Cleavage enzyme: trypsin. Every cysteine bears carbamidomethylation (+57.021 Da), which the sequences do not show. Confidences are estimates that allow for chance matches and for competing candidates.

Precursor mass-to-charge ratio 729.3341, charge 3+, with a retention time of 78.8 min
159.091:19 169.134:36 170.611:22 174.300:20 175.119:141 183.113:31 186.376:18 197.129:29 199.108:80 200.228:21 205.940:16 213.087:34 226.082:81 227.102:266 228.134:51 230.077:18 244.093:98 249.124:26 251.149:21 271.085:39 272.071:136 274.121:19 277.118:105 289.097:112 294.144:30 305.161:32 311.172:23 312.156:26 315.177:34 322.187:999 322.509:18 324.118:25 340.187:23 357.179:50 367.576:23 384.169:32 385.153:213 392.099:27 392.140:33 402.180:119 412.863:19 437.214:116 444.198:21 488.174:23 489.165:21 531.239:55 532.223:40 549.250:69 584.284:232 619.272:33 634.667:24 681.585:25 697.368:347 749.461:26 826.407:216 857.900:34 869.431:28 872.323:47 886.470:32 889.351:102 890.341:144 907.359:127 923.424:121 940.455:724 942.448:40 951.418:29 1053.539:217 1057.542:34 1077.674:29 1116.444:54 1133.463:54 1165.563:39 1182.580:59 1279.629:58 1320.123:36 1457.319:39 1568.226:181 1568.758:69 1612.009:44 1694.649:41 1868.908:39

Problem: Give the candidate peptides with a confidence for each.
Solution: QCLFENDPEINELFDFR
Estimated probability: 99%

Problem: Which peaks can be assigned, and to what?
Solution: y1 175.12 | internal PE-28 199.11 | internal DP 213.09 | internal EN-18 226.08 | internal PE 227.10 | internal IN 228.13 | internal ND 230.08 | internal EN 244.09 | internal FE-28 249.12 | b2-18 271.09 | b2-17 272.07 | internal CL 274.12 | internal FE 277.12 | b2 289.10 | y2-17 305.16 | y2 322.19 | y5-18(2+) 340.19 | internal EIN 357.18 | b3-18 384.17 | b3-17 385.15 | b3 402.18 | y3 437.21 | b4-18 531.24 | b4-17 532.22 | b4 549.25 | y4 584.28 | y5 697.37 | y6 826.41 | b7-18 889.35 | b7-17 890.34 | b7 907.36 | y7-17 923.42 | y7 940.46 | y8 1053.54 | b9-17 1116.44 | b9 1133.46 | y9-17 1165.56 | y9 1182.58 | y10 1279.63

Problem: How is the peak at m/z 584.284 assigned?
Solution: The peak at m/z 584.284 is assigned to y4, which represents the last 4 residues (FDFR), charge 1+.